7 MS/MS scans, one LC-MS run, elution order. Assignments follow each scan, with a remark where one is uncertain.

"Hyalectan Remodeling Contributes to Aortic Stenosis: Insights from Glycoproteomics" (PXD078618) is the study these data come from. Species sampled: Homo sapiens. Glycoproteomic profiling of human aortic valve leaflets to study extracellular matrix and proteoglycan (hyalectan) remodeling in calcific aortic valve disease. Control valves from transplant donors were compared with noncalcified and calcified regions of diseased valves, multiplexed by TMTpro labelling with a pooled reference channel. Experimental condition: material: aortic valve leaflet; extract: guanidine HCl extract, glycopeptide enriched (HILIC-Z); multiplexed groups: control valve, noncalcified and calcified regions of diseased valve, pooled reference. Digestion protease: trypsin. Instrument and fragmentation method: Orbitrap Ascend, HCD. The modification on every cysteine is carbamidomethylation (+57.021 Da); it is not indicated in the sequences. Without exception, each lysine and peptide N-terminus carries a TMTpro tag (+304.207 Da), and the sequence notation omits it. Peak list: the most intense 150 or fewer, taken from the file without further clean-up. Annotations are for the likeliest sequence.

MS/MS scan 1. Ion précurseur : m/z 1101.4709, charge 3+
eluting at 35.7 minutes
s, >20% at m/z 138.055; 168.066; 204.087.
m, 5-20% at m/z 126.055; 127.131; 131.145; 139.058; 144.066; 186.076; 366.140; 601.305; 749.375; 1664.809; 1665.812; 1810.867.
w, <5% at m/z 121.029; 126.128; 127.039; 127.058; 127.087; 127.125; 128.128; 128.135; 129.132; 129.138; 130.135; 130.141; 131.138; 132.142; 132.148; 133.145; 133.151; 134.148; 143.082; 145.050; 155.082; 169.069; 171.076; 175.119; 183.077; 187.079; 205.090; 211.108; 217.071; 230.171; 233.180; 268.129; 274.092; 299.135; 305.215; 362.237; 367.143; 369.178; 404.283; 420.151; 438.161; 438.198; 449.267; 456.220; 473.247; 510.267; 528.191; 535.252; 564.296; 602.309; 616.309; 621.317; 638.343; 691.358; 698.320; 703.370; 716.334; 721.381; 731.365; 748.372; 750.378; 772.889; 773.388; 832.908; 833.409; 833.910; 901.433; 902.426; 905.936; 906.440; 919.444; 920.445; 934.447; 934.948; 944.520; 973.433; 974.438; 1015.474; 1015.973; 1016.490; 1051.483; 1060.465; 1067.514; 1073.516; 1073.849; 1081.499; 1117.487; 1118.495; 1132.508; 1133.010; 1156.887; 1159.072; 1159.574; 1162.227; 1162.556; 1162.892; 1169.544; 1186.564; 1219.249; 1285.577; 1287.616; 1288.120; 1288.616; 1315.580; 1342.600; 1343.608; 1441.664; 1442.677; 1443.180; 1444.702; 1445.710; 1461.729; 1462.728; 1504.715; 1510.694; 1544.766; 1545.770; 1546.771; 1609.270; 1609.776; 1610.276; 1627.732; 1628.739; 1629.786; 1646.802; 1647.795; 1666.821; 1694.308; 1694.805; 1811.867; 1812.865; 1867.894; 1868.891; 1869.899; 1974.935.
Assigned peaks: no ion series assigned
Candidates, best first: unidentified

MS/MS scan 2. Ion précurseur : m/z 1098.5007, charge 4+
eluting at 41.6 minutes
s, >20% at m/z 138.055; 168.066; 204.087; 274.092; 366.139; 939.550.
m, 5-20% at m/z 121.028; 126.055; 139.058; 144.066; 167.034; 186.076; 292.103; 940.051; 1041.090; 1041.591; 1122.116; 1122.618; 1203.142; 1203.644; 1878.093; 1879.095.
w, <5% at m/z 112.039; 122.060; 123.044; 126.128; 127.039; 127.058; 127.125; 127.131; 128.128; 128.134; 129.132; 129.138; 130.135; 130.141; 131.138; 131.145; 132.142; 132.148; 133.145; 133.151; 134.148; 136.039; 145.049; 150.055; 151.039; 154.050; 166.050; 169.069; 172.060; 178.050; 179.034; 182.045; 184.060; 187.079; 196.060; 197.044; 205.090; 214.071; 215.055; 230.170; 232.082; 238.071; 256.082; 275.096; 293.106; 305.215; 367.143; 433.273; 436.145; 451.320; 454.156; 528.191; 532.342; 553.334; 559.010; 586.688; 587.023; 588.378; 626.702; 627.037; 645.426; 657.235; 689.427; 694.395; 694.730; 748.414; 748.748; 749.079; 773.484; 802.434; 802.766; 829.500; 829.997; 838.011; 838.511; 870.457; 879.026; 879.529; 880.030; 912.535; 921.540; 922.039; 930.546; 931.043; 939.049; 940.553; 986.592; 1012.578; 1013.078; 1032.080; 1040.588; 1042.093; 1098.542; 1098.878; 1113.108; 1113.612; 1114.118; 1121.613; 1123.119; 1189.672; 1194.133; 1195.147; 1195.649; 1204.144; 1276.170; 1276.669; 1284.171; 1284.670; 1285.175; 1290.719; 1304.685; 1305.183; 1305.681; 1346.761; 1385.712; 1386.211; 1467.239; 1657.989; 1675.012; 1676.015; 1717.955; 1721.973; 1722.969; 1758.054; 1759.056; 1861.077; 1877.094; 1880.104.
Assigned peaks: {"451.320": "y1 +K", "588.378": "y2 +H", "689.427": "y3 +T", "433.273": "b1 +Q", "532.342": "b2 +V", "645.426": "b3 +I", "1012.578": "y6-H2O", "138.055": "HexNAc fragment", "144.066": "HexNAc fragment", "168.066": "HexNAc-2H2O", "186.076": "HexNAc-H2O", "204.087": "HexNAc", "274.092": "NeuAc-H2O", "292.103": "NeuAc", "366.139": "HexHexNAc", "528.191": "Hex2HexNAc", "626.702": "Y1^3", "657.235": "HexHexNAcNeuAc", "694.395": "Y2^3", "748.414": "Y3^3", "838.011": "Y0^2", "939.550": "Y1^2", "1041.090": "Y2^2", "1122.116": "Y3^2", "1203.142": "Y4^2", "1284.171": "Y5^2", "1675.012": "Y0", "1878.093": "Y1", "305.215": "tag ion", "126.128": "reporter", "127.125": "reporter", "127.131": "reporter", "128.128": "reporter", "128.134": "reporter", "129.132": "reporter", "129.138": "reporter", "130.135": "reporter", "130.141": "reporter", "131.138": "reporter", "131.145": "reporter", "132.142": "reporter", "132.148": "reporter", "133.145": "reporter", "133.151": "reporter", "134.148": "reporter", "139.058": "HexNAc fragment iso1", "169.069": "HexNAc-2H2O iso1", "187.079": "HexNAc-H2O iso1", "205.090": "HexNAc iso1", "275.096": "NeuAc-H2O iso1", "293.106": "NeuAc iso1", "367.143": "HexHexNAc iso1", "627.037": "Y1^3 iso1", "694.730": "Y2^3 iso1", "748.748": "Y3^3 iso1", "749.079": "Y3^3 iso2", "838.511": "Y0^2 iso1", "940.051": "Y1^2 iso1", "940.553": "Y1^2 iso2", "1041.591": "Y2^2 iso1", "1042.093": "Y2^2 iso2", "1122.618": "Y3^2 iso1", "1123.119": "Y3^2 iso2", "1203.644": "Y4^2 iso1", "1204.144": "Y4^2 iso2", "1284.670": "Y5^2 iso1", "1285.175": "Y5^2 iso2", "1676.015": "Y0 iso1", "1879.095": "Y1 iso1", "1880.104": "Y1 iso2"}
Candidates, best first:
1) QVIQN[+2715.9626]VTHK, 0.90
Mods: an N-glycan of composition HexNAc5Hex6Fuc1NeuAc2 on N5
Precursor error: +0.9 ppm
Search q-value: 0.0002
Order not fixed by the main ion series: Q4-V6

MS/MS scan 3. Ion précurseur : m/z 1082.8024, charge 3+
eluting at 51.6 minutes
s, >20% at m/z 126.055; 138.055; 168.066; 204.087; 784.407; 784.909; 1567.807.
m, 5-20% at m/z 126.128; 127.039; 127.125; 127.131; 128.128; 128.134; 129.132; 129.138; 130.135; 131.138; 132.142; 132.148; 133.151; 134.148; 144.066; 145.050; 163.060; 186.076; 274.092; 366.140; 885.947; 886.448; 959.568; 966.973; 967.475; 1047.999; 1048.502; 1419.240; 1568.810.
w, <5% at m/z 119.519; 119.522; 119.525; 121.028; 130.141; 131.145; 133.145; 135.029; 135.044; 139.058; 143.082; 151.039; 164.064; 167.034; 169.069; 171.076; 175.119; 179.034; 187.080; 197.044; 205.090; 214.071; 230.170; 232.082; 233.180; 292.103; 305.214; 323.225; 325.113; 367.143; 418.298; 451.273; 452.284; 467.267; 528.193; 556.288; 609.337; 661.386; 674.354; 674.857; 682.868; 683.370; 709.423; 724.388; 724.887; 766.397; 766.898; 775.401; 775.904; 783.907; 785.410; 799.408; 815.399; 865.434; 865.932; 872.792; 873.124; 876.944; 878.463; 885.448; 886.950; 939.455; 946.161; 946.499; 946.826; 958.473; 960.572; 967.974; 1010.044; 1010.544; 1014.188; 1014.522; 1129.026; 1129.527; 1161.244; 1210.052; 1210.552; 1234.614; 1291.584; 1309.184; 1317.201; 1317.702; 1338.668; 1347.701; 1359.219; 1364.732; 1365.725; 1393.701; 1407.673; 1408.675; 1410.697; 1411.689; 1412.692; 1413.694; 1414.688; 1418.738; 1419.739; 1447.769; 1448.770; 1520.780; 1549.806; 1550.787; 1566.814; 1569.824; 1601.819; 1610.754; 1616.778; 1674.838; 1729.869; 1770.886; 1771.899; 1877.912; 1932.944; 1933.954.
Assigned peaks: {"175.119": "y1 +R", "556.288": "y4 +SFF", "799.408": "y7 +GSV", "724.388": "y6-H2O", "138.055": "HexNAc fragment", "144.066": "HexNAc fragment", "168.066": "HexNAc-2H2O", "186.076": "HexNAc-H2O", "204.087": "HexNAc", "274.092": "NeuAc-H2O", "292.103": "NeuAc", "366.140": "HexHexNAc", "528.193": "Hex2HexNAc", "682.868": "Y0^2", "784.407": "Y1^2", "885.947": "Y2^2", "966.973": "Y3^2", "1047.999": "Y4^2", "1129.026": "Y5^2", "1364.732": "Y0", "1567.807": "Y1", "1770.886": "Y2", "1932.944": "Y3", "305.214": "tag ion", "126.128": "reporter", "127.125": "reporter", "127.131": "reporter", "128.128": "reporter", "128.134": "reporter", "129.132": "reporter", "129.138": "reporter", "130.135": "reporter", "130.141": "reporter", "131.138": "reporter", "131.145": "reporter", "132.142": "reporter", "132.148": "reporter", "133.145": "reporter", "133.151": "reporter", "134.148": "reporter", "139.058": "HexNAc fragment iso1", "169.069": "HexNAc-2H2O iso1", "187.080": "HexNAc-H2O iso1", "205.090": "HexNAc iso1", "367.143": "HexHexNAc iso1", "683.370": "Y0^2 iso1", "784.909": "Y1^2 iso1", "785.410": "Y1^2 iso2", "886.448": "Y2^2 iso1", "886.950": "Y2^2 iso2", "967.475": "Y3^2 iso1", "967.974": "Y3^2 iso2", "1048.502": "Y4^2 iso1", "1129.527": "Y5^2 iso1", "1365.725": "Y0 iso1", "1568.810": "Y1 iso1", "1569.824": "Y1 iso2", "1771.899": "Y2 iso1", "1933.954": "Y3 iso1"}
Candidates, best first:
1) FNGSVSFFR with an N-glycan of about 1882 Da, composition not settled, 0.90

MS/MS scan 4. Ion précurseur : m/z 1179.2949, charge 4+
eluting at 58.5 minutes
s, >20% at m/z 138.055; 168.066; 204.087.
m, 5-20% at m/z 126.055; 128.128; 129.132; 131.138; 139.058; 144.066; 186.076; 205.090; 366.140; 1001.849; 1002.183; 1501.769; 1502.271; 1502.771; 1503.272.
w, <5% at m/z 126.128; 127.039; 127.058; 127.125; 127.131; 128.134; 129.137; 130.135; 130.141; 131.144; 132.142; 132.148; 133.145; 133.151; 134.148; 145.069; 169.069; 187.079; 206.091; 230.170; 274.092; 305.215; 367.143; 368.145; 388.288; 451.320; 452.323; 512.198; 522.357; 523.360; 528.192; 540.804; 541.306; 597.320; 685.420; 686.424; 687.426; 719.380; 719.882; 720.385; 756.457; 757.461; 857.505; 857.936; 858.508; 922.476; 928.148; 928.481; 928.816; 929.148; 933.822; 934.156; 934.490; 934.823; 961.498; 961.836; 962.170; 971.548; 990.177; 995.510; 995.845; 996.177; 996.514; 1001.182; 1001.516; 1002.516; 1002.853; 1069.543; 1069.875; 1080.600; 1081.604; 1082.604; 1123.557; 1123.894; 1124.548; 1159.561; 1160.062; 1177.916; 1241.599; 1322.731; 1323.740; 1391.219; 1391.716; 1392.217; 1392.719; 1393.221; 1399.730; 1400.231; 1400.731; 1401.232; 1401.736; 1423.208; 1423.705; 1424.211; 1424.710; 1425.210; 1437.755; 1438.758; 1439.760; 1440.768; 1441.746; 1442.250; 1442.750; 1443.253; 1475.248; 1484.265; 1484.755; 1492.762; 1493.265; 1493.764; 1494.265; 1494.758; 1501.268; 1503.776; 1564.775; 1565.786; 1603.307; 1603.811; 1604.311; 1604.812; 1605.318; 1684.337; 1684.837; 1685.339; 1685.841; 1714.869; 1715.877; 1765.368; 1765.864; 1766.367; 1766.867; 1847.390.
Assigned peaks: no ion series assigned
Candidates, best first: unknown

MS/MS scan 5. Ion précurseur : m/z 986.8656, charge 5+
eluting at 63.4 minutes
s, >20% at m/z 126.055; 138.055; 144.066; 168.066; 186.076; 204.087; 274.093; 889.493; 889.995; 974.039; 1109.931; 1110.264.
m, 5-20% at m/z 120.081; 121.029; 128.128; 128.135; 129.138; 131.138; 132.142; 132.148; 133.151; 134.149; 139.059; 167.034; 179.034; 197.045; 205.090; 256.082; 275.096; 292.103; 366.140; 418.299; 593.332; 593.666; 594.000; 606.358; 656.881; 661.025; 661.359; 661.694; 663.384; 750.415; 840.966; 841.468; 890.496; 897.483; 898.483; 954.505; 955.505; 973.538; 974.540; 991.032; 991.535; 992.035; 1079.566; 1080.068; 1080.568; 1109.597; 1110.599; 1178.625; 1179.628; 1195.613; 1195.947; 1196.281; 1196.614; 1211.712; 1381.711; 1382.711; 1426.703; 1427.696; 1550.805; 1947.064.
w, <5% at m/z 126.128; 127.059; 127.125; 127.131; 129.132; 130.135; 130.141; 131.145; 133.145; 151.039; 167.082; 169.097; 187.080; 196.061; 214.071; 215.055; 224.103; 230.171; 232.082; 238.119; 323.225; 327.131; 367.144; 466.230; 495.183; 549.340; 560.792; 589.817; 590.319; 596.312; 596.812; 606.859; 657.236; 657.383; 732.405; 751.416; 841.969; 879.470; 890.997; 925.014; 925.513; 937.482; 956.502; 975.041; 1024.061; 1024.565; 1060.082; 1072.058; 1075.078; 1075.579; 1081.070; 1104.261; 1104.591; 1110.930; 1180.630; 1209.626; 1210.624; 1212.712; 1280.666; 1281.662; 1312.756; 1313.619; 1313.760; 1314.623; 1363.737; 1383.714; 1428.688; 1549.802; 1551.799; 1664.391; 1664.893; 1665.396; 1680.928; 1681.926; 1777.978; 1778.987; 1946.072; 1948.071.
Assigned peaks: {"1211.712": "y8", "606.358": "y8^2", "1312.756": "y9 +T", "656.881": "y9^2", "1680.928": "y13", "840.966": "y13^2", "1777.978": "y14 +P", "889.493": "y14^2", "593.332": "y14^3", "925.014": "y15^2 +A", "1946.072": "y16 +P", "973.538": "y16^2", "1024.061": "y17^2 +T", "418.299": "b1 +I", "549.340": "b2 +M", "663.384": "b3 +N", "750.415": "b4 +S", "897.483": "b5 +F", "954.505": "b6 +G", "1209.626": "b9 +PSA", "1280.666": "b10 +A", "1381.711": "b11 +T", "1549.802": "b13 +PA", "1178.625": "y21-NH3^2", "732.405": "b4-H2O", "879.470": "b5-H2O", "937.482": "b6-NH3", "138.055": "HexNAc fragment", "144.066": "HexNAc fragment", "168.066": "HexNAc-2H2O", "186.076": "HexNAc-H2O", "204.087": "HexNAc", "274.093": "NeuAc-H2O", "292.103": "NeuAc", "366.140": "HexHexNAc", "657.236": "HexHexNAcNeuAc", "1109.597": "Y0^3", "169.097": "internal PA", "466.230": "internal PPGVD", "120.081": "imm(F)", "126.128": "reporter", "127.125": "reporter", "127.131": "reporter", "128.128": "reporter", "128.135": "reporter", "129.132": "reporter", "129.138": "reporter", "130.135": "reporter", "130.141": "reporter", "131.138": "reporter", "131.145": "reporter", "132.142": "reporter", "132.148": "reporter", "133.145": "reporter", "133.151": "reporter", "134.149": "reporter", "139.059": "HexNAc fragment iso1", "187.080": "HexNAc-H2O iso1", "205.090": "HexNAc iso1", "275.096": "NeuAc-H2O iso1", "367.144": "HexHexNAc iso1", "593.666": "y14^3 iso1", "594.000": "y14^3 iso2", "606.859": "y8^2 iso1", "657.383": "y9^2 iso1", "751.416": "b4 iso1", "841.468": "y13^2 iso1", "841.969": "y13^2 iso2", "889.995": "y14^2 iso1", "890.496": "y14^2 iso2", "890.997": "y14^2 iso3", "898.483": "b5 iso1", "925.513": "y15^2 iso1", "955.505": "b6 iso1", "956.502": "b6 iso2", "974.039": "y16^2 iso1", "974.540": "y16^2 iso2", "975.041": "y16^2 iso3", "1024.565": "y17^2 iso1", "1109.931": "Y0^3 iso1", "1110.264": "Y0^3 iso2", "1110.599": "Y0^3 iso3", "1210.624": "b9 iso1", "1212.712": "y8 iso1", "1281.662": "b10 iso1", "1313.760": "y9 iso1", "1382.711": "b11 iso1", "1383.714": "b11 iso2", "1550.805": "b13 iso1", "1551.799": "b13 iso2", "1681.926": "y13 iso1", "1778.987": "y14 iso1", "1947.064": "y16 iso1", "1948.071": "y16 iso2"}
Candidates, best first:
1) IMNSFGPSAATPAPPGVDTPPPSRPEK and O-linked sugar of composition HexNAc2Hex2NeuAc3 (+1603.551 Da), position not fixed by the fragments, 0.90

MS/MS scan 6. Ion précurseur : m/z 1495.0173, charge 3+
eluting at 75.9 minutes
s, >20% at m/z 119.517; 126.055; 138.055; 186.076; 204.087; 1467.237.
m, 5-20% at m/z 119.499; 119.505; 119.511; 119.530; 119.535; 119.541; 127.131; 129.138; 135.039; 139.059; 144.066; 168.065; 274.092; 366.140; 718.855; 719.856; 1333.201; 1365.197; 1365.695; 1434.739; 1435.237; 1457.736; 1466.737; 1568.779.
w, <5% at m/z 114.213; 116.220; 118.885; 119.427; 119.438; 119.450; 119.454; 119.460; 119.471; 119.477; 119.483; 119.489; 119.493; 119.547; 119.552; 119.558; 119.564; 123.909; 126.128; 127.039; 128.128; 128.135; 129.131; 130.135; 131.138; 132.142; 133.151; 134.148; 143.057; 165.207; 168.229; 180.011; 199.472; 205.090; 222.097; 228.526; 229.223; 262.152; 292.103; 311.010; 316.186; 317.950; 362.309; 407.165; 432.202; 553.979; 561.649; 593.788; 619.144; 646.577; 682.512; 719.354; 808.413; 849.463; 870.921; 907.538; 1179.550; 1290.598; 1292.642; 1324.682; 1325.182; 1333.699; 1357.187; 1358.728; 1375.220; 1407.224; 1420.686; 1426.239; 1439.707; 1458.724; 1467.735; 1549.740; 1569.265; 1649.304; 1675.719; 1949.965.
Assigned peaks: {"262.152": "y2 +SR", "808.413": "y6", "1179.550": "y9 +NEQ", "1292.642": "y10 +L", "1420.686": "y11 +Q", "1549.740": "y12 +E", "1949.965": "y16", "849.463": "b5-H2O", "138.055": "HexNAc fragment", "144.066": "HexNAc fragment", "168.065": "HexNAc-2H2O", "186.076": "HexNAc-H2O", "204.087": "HexNAc", "274.092": "NeuAc-H2O", "292.103": "NeuAc", "366.140": "HexHexNAc", "1365.197": "Y0^2", "1466.737": "Y1^2", "1649.304": "Y3^2", "126.128": "reporter", "127.131": "reporter", "128.128": "reporter", "128.135": "reporter", "129.131": "reporter", "129.138": "reporter", "130.135": "reporter", "131.138": "reporter", "132.142": "reporter", "133.151": "reporter", "134.148": "reporter", "139.059": "HexNAc fragment iso1", "205.090": "HexNAc iso1", "1365.695": "Y0^2 iso1", "1467.237": "Y1^2 iso1", "1467.735": "Y1^2 iso2"}
Candidates, best first:
1) M[+15.9949]LN[+1751.6242]TSSLLEQLNEQFNWVSR at M+2, 0.90
Mods: oxidation on M1 and an N-glycan of composition HexNAc4Hex4NeuAc1 on N3
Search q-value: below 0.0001
Order not fixed by the main ion series: M1-T4, S5-L8, N12-Q14, F15-V18, S19-R20

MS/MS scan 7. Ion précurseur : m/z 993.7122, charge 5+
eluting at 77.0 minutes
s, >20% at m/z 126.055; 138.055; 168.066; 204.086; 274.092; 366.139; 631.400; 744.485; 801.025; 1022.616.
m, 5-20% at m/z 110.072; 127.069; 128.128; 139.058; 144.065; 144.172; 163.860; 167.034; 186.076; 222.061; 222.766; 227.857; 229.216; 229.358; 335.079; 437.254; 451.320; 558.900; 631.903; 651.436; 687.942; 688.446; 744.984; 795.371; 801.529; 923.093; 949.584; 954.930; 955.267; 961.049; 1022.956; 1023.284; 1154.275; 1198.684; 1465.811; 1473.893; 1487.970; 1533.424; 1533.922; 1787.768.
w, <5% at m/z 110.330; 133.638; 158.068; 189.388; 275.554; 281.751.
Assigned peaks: {"451.320": "y1 +K", "651.436": "y3 +TV", "631.400": "b10^2", "687.942": "b11^2 +L", "1487.970": "b12 +I", "744.485": "b12^2", "801.025": "b13^2 +I", "138.055": "HexNAc fragment", "144.065": "HexNAc fragment", "168.066": "HexNAc-2H2O", "186.076": "HexNAc-H2O", "204.086": "HexNAc", "366.139": "HexHexNAc", "954.930": "Y0^3", "1022.616": "Y1^3", "1533.424": "Y1^2", "110.072": "imm(H)", "128.128": "reporter", "139.058": "HexNAc fragment iso1", "631.903": "b10^2 iso1", "688.446": "b11^2 iso1", "744.984": "b12^2 iso1", "801.529": "b13^2 iso1", "955.267": "Y0^3 iso1", "1022.956": "Y1^3 iso1", "1023.284": "Y1^3 iso2", "1533.922": "Y1^2 iso1"}
Candidates, best first:
1) APLGGVILVHLIIPGLNETTVK plus an N-glycan near 2102 Da; its composition is open, 0.90